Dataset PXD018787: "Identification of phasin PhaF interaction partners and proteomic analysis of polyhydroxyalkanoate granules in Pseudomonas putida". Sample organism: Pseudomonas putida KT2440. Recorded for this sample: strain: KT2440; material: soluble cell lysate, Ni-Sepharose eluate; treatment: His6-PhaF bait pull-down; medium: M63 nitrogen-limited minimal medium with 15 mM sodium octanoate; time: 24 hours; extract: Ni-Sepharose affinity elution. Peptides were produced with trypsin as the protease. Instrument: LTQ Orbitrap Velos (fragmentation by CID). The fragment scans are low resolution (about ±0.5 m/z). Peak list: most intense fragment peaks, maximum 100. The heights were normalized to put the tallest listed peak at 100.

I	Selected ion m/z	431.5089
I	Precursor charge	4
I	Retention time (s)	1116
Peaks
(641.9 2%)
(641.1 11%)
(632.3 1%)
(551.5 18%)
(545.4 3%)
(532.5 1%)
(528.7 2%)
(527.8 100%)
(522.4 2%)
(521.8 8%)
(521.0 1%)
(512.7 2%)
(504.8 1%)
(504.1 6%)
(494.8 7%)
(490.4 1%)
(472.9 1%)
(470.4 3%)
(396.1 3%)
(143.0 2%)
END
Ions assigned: 641.1 is y13++ | 470.4 is y14+++ +K | 527.8 is y16+++ +AT | 551.5 is y17+++ +A
Putative peptide: AAATKPAASK[Carbamidomethyl]AAAKPLAK [15%]; AAATKPAASKAAAK[Carbamidomethyl]PLAK [15%]; other [70%]
The peaks do not settle the modification site.